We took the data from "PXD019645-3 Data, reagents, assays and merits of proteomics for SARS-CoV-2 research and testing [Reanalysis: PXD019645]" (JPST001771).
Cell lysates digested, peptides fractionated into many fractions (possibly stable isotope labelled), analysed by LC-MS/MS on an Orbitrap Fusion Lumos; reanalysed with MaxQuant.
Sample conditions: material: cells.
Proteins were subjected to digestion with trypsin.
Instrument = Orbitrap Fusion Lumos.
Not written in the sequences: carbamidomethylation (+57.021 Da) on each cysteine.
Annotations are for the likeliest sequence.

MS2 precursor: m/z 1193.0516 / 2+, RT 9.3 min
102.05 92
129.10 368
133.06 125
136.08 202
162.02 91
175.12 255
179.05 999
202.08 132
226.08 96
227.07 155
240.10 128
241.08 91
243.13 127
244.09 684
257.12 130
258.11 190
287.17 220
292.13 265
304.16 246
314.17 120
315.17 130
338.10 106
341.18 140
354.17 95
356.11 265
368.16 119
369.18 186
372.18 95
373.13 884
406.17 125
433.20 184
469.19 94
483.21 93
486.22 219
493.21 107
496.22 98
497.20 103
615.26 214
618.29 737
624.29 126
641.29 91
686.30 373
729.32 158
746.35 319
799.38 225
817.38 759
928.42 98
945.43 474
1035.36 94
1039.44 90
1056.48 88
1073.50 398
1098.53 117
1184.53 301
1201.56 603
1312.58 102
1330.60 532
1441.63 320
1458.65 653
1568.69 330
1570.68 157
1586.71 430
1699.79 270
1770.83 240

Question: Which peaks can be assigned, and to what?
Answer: [(102.05, "imm(E)"), (175.12, "y1"), (226.08, "b2-H2O"), (227.07, "b2-NH3"), (240.10, "int(QE-H2O)"), (243.13, "int(EL)"), (244.09, "b2"), (257.12, "int(QQ)"), (258.11, "int(QE)"), (304.16, "y2"), (314.17, "int(LEA)"), (354.17, "int(ELE-H2O)"), (356.11, "b3-NH3"), (372.18, "int(ELE)"), (373.13, "b3"), (433.20, "y3"), (469.19, "b4-NH3"), (486.22, "b4"), (615.26, "b5"), (618.29, "y5"), (686.30, "b6"), (729.32, "y6-NH3"), (799.38, "b7"), (817.38, "y7"), (928.42, "y8-NH3"), (945.43, "y8"), (1056.48, "y9-NH3"), (1073.50, "y9"), (1184.53, "b10"), (1201.56, "y10"), (1312.58, "b11"), (1330.60, "y11"), (1441.63, "y12-NH3"), (1458.65, "y12"), (1586.71, "y13"), (1699.79, "y14"), (1770.83, "y15")]

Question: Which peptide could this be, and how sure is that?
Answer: DQELEALQQEQQQAQGQEER (99%)

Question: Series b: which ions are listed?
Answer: b2, b3, b4, b5, b6, b7, b10 and b11.

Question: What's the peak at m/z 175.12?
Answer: m/z 175.12: y1, the last residue (R), charge 1+.

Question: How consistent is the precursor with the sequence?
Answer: Taking 1193.0493 as the calculated m/z, the error equals +1.9 ppm.

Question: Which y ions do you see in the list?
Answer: y1, y2, y3, y5, y7, y8, y9, y10, y11, y12, y13, y14 and y15.